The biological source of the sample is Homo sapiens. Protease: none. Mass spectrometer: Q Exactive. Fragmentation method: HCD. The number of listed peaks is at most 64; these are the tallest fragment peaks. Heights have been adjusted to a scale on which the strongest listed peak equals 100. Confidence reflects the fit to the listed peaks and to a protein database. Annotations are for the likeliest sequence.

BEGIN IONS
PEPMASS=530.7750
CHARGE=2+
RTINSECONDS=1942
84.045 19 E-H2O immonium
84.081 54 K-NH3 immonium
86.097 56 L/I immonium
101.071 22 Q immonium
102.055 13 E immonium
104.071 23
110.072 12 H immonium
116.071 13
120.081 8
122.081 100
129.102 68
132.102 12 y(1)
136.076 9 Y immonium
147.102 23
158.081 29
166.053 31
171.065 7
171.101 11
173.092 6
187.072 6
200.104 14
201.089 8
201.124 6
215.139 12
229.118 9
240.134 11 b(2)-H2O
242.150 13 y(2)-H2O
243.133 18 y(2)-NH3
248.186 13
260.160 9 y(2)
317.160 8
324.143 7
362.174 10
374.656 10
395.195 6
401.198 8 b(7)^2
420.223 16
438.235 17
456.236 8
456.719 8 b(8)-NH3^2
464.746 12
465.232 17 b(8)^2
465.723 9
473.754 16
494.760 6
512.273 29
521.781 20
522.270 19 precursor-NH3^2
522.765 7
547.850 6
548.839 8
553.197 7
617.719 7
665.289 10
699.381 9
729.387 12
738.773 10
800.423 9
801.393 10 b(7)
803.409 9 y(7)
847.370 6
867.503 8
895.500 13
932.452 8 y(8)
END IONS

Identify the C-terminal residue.
L/I, that is, leucine or isoleucine.

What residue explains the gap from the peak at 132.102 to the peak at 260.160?
Measured gap 128.058 versus residue mass 128.059: a match to glutamine (Q).

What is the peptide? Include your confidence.
KEAYTHAQI
How sure: good, 95%

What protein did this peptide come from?
Serine/threonine-protein kinase ATR (ATR, Q13535), residues 851 to 859.

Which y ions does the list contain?
y1, y2, y7 and y8.